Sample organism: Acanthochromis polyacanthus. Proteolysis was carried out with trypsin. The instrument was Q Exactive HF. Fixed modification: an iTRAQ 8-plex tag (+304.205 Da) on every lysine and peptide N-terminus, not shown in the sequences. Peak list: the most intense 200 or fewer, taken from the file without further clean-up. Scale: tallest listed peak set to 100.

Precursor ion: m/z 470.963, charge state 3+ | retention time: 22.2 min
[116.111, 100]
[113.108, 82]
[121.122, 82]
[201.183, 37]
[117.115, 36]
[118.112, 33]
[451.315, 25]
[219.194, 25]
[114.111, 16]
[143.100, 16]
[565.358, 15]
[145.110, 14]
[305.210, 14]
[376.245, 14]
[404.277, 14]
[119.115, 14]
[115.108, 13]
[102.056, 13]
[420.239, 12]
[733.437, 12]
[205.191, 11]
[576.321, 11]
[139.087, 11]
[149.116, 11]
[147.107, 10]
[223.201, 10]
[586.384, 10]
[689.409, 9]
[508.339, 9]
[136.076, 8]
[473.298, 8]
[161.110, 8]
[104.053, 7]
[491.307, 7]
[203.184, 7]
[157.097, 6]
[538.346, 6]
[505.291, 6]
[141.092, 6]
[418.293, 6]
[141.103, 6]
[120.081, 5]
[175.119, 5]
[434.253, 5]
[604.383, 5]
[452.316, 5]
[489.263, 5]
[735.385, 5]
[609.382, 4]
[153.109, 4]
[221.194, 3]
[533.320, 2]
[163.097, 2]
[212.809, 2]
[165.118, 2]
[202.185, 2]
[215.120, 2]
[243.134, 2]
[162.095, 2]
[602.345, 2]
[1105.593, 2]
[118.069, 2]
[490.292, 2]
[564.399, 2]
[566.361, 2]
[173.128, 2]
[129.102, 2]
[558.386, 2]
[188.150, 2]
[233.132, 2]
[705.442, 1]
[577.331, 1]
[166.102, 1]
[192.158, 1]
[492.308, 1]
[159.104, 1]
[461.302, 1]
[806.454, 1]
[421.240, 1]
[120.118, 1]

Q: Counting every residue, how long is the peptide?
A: Length: 8 residues.

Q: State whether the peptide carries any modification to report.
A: No reportable modification.

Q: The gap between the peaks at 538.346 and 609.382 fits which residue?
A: The two peaks differ by 71.036; this matches alanine (A), residue mass 71.037.

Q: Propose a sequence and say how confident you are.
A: AEALIASK, 0.95

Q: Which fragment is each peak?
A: immonium E at 102.056; tag reporter at 113.108; tag reporter at 114.111; tag reporter at 115.108; tag reporter at 116.111; tag reporter at 117.115; tag reporter at 118.112; tag reporter at 119.115; tag reporter at 120.118; tag reporter at 121.122; whole tag at 305.210; b1 at 376.245; y1 at 451.315; y1 isotope at 452.316; b2 at 505.291; y2 at 538.346; b3 at 576.321; y3 at 609.382; b4 at 689.409; y4-NH3 at 705.442

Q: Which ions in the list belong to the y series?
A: y1, y2 and y3.

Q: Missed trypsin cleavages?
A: It has none.

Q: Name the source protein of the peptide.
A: Aspartate aminotransferase (A0A3Q1GDW7), residues 81 to 88.

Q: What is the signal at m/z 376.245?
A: The ion b1 gives the peak at m/z 376.245; it corresponds to the first residue (A), charge 1+.